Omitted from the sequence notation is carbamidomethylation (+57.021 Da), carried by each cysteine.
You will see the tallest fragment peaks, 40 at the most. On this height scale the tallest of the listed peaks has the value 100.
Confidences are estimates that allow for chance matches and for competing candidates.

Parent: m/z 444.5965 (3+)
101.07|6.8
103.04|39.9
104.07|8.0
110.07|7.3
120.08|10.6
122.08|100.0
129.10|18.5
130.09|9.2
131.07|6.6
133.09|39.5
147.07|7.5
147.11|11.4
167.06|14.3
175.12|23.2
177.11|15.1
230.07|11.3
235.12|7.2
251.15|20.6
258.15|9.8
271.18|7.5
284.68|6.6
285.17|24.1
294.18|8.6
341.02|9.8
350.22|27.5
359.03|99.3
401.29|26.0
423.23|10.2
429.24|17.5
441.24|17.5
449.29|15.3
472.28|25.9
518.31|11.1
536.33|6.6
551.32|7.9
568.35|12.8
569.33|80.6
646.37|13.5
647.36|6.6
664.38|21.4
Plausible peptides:
#1 LHVVSQVPPVEK (confident)
Modifications: none; Elemental formula: C61H102N16O17; Theoretical neutral mass: 1330.7609 Da; Mass error: +5.1 ppm
Matched peaks:
* 101.07 = imm. Q
* 110.07 = imm. H
* 129.10 = y1-H2O
* 130.09 = y1-NH3
* 147.11 = y1
* 251.15 = b2
* 258.15 = y2-H2O
* 285.17 = y5 2+
* 294.18 = internal VPP
* 350.22 = b3
* 423.23 = internal PPVE
* 449.29 = b4
* 472.28 = y4
* 518.31 = b5-H2O
* 536.33 = b5
* 551.32 = y5-H2O
* 569.33 = y5
* 646.37 = b6-H2O
* 664.38 = b6

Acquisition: The study's record names Ixodes scapularis and Oryctolagus cuniculus. The sample: extract: urea protein extract, trypsin digest. The digest was prepared with trypsin. The instrument was Q Exactive HF.